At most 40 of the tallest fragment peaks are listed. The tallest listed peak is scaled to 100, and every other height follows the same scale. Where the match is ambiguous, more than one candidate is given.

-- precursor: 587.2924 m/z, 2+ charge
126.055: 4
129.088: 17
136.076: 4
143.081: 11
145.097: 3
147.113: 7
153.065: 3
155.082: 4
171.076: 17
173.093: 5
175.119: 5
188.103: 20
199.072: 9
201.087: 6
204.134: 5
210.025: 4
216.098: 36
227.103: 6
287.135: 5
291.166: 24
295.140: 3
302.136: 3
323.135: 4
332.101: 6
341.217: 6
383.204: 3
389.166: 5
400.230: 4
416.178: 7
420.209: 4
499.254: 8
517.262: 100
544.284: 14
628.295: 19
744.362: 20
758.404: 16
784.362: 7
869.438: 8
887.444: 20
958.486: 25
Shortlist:
  NTAELQPESGK | confident, 99%
PTMs: none
Elemental formula: C48H80N14O20
Precursor error: +2.5 ppm
Source protein: Protein phosphatase 1G (PPM1G, O15355)
Position in protein: 509-519
Measured neutral mass: 1172.570 Da
Residues whose order the peaks leave open: N1-T2, L5-Q6
Explained peaks: 145.097 int(TA-CO), 147.113 y1+, 155.082 int(TA-H2O), 173.093 int(TA), 188.103 a2+, 199.072 b2-NH3+, 201.087 int(AE), 204.134 y2+, 216.098 b2+, 227.103 int(PE), 287.135 b3+, 291.166 y3+, 302.136 int(TAE), 416.178 b4+, 420.209 y4+, 499.254 y5-H2O+, 517.262 y5+, 628.295 y6-NH3+, 758.404 y7+, 869.438 y8-H2O+, 887.444 y8+, 958.486 y9+

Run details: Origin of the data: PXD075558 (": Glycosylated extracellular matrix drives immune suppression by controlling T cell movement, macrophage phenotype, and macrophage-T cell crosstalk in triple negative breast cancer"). The sample was prepared from Homo sapiens. For digestion, trypsin was used. The peptides were measured on Q Exactive.